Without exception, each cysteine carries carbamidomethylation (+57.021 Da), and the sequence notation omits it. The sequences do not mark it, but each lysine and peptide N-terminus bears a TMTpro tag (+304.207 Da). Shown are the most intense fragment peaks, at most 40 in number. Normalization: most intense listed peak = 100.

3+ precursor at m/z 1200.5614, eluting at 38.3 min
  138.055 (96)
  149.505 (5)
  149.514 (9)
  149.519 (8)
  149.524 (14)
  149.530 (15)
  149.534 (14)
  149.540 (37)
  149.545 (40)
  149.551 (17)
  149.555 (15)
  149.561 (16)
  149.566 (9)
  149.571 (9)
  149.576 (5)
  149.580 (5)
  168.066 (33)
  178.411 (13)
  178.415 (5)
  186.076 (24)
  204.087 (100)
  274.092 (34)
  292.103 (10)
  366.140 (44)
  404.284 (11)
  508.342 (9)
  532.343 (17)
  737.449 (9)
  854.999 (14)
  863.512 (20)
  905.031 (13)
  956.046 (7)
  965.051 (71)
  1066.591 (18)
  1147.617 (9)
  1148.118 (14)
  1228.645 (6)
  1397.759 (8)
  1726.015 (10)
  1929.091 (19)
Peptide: VQPFN(+1872.65)VTQGK picked at isotope +1
ID confidence: very likely, 90%
Other contenders: none in contention
Mods: an N-glycan of composition HexNAc3Hex6NeuAc1 on N5 | Calculated mass: 3597.6575 Da | Intensity explained: 67% | Protein: Lysosome-associated membrane glycoprotein 2 (LAMP2, P13473) | Protein positions: 352-361 | Residues the ladder does not order: P3-V6, T7-Q8, G9-K10
Labelled peaks: 508.34 y_2; 737.45 y_4; 404.28 b_1; 532.34 b_2; 138.06 HexNAc fragment; 168.07 HexNAc-2H2O; 186.08 HexNAc-H2O; 204.09 HexNAc; 274.09 NeuAc-H2O; 292.10 NeuAc; 366.14 HexHexNAc; 863.51 Y0²⁺; 965.05 Y1²⁺; 1066.59 Y2²⁺; 1147.62 Y3²⁺; 1228.65 Y4²⁺; 1726.02 Y0; 1929.09 Y1; 1148.12 Y3²⁺+i

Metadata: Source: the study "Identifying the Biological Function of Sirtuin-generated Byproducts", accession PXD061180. Taxon: Homo sapiens. The sample: strain: HCT116; material: cell lysate; extract: soluble fraction after 48-58 °C heat gradient; multiplexed treatments: water control, O-acetyl-ADP-ribose, ADP-ribose, nicotinamide, NAD, AMP (1 mM each). The digestion used trypsin. The fragmentation method was HCD, and the measurements were made on Orbitrap Fusion Lumos.